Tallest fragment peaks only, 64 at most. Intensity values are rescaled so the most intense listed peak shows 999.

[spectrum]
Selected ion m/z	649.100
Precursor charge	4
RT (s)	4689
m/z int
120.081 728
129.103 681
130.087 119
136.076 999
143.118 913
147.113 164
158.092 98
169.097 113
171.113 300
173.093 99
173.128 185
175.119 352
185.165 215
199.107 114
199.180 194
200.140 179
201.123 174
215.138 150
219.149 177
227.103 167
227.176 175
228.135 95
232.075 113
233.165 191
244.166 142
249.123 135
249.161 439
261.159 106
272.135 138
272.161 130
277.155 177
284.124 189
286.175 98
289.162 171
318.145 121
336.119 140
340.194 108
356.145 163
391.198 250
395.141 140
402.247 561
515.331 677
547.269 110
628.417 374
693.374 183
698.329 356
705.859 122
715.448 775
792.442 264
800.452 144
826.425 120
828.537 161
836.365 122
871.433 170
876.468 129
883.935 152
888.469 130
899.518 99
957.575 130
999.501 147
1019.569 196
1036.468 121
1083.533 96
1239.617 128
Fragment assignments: imm(Y) at 136.076; y6 at 715.448; y4 at 515.331; y3 at 402.247; y5 at 628.417; y1 at 175.119; PAD internal at 284.124; y2 at 289.162; PEE internal at 356.145; y7 at 828.537; b9 at 999.501; y2-17 at 272.135; y8 at 957.575; b13(2+) at 705.859; y1-17 at 158.092
Rank 1: KNHASGYIQKPADPEELSLLINR
Match confidence: confident
Also possible: -
Elemental formula: C114H185N33O36
Calculated monoisotopic mass: 2592.3660 Da
Intensity explained: 34%
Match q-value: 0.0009
Order taken from the database: K1-Q9, K10-D13, P14-E15

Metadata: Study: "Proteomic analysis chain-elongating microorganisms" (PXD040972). Experimental condition: organism: Clostridium kluyveri-dominated enrichment culture; material: cell pellet; medium: mineral medium. The sample was digested using trypsin. Recorded with HCD fragmentation (instrument: Q Exactive).